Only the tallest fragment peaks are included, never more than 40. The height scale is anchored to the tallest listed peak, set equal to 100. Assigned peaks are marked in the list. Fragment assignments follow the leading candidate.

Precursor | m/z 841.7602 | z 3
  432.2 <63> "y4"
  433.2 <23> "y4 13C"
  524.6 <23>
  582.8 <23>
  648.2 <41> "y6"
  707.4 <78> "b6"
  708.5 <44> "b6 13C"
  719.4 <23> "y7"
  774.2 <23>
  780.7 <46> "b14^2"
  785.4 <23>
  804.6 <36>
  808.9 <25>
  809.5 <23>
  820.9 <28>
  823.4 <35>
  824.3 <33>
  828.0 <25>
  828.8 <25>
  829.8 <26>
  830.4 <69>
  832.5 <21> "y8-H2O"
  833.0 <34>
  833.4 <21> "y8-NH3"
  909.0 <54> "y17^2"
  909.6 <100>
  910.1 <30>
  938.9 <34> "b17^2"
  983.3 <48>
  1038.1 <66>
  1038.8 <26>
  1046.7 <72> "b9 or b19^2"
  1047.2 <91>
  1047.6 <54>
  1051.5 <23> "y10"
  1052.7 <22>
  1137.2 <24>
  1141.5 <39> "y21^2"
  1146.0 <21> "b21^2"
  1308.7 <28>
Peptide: NKFVAFPIEAVQQSNMASEPTSK - fairly confident, 90%
Mods: none | Molecular formula: C111H175N29O36S | Calculated monoisotopic mass: 2522.2475 Da | Precursor mass error: +4.5 ppm | Matched intensity: 39% | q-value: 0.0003 | Measured neutral mass: 2522.259 Da | Order taken from the database: N1-K2, F3-F6, P7-Q13, N15-M16, S18-E19, P20-T21, S22-K23

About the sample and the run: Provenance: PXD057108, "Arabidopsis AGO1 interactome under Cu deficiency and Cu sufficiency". Organism: Arabidopsis thaliana. Sample details: strain: Col-0; material: seedlings; time: 12 days growth; extract: Strep-Tactin affinity purification of TST-AGO1 complexes. Protein cleavage by trypsin. The mass spectrometer used was Orbitrap Fusion, with CID as the fragmentation method. Expect fragment mass errors of up to 0.5 m/z.